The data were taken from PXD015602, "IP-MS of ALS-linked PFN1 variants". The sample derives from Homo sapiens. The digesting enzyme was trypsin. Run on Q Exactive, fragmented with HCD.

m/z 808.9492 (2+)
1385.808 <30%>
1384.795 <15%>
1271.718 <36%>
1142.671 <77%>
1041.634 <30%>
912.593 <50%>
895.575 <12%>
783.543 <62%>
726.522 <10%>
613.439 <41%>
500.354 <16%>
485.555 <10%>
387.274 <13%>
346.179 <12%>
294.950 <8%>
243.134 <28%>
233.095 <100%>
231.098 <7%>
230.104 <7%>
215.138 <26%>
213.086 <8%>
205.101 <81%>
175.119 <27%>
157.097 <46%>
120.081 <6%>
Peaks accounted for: 175.119 y1+; 205.101 a2+; 213.086 internal-ET-H2O; 215.138 internal-LE-CO; 231.098 internal-ET; 233.095 b2+; 243.134 internal-LE; 346.179 b3+; 387.274 y3+; 500.354 y4+; 613.439 y5+; 726.522 y6+; 783.543 y7+; 912.593 y8+; 1041.634 y9+; 1142.671 y10+; 1271.718 y11+; 1384.795 y12+
Possible peptides:
1. TMLETEEGILLLVR, probability 99%
Elemental formula: C71H125N17O23S | Backbone bonds with an ion: 11 of 13 | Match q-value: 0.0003 | Protein: Protein diaphanous homolog 1 (DIAPH1, O60610) | Protein positions: 233-246 | Organism: Homo sapiens | Order taken from the database: T1-M2, L12-V13